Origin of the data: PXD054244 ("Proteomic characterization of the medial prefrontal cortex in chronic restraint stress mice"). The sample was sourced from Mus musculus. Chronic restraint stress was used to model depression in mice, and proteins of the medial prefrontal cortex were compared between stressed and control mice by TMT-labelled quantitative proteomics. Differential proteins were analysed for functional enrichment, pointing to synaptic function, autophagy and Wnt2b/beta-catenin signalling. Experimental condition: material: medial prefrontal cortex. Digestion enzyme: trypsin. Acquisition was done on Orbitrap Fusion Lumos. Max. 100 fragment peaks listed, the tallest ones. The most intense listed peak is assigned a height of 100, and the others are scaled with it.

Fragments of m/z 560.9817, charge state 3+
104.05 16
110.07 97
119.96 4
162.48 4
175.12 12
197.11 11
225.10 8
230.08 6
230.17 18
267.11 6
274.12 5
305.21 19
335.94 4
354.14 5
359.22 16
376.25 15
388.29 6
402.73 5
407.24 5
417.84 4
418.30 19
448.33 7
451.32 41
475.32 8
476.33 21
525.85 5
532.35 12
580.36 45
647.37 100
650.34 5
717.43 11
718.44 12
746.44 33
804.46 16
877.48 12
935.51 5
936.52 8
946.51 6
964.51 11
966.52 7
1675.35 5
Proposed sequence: (tmtpro)-LNDVMSHEK(tmtpro) (99%)
Mods: a TMTpro tag on the N-terminus and a TMTpro tag on K9; Precursor error: +4.2 ppm; Source protein: Arginine-hydroxylase NDUFAF5, mitochondrial (Ndufaf5, A2APY7); Location: 334-342; Organism: Mus musculus; Precursor neutral mass: 1679.923 Da
Annotated peaks:
- 104.05: immonium M
- 110.07: immonium H
- 197.11: int(SH-CO)
- 225.10: int(SH)
- 230.08: int(ND)
- 267.11: int(HE)
- 305.21: intact tag
- 354.14: int(SHE)
- 359.22: y3^2
- 402.73: y4^2
- 418.30: b1
- 451.32: y1
- 532.35: b2
- 580.36: y2
- 647.37: b3
- 717.43: y3
- 718.44: a4
- 746.44: b4
- 804.46: y4
- 877.48: b5
- 935.51: y5
- 936.52: a6
- 946.51: b6-H2O
- 964.51: b6